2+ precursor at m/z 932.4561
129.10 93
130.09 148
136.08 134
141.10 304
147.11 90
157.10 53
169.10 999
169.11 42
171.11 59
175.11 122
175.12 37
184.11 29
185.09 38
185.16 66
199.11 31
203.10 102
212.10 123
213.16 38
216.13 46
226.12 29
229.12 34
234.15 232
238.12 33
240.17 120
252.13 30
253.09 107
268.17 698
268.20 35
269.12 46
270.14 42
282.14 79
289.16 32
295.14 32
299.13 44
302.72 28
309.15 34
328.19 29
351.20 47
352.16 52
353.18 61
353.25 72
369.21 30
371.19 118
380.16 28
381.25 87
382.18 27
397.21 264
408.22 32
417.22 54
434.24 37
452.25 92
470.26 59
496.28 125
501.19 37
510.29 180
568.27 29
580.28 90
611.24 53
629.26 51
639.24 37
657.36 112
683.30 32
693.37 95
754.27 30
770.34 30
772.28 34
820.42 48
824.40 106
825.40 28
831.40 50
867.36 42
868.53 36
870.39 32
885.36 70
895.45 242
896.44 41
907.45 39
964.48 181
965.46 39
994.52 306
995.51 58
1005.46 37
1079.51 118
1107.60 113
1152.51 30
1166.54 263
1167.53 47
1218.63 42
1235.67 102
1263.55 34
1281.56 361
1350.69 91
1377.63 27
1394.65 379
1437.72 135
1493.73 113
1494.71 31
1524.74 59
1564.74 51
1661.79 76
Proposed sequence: AGPNSSDQIVAMLYQNR (99%)
Elemental formula: C78H126N24O27S
Bond coverage: 14 of 16
Protein match: Mitochondrial import receptor subunit tomm-70 (tomm-70, Q02335)
Observed mass: 1862.898 Da
Order taken from the database: A1-P3
Identified fragments: 175.12 y1 +R | 289.16 y2 +N | 417.22 y3 +Q | 580.28 y4 +Y | 693.37 y5 +L | 824.40 y6 +M | 895.45 y7 +A | 994.52 y8 +V | 1107.60 y9 +I | 1235.67 y10 +Q | 1350.69 y11 +D | 1437.72 y12 +S | 1524.74 y13 +S | 226.12 b3 +AGP | 629.26 b7 | 870.39 b9 +QI | 1218.63 y10-17 | 611.24 b7-18 | 136.08 immonium Y

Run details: Species listed for the study: Caenorhabditis elegans and Homo sapiens. Enzyme used for proteolysis: trypsin. The fragmentation method was HCD, and the measurements were made on Q Exactive HF.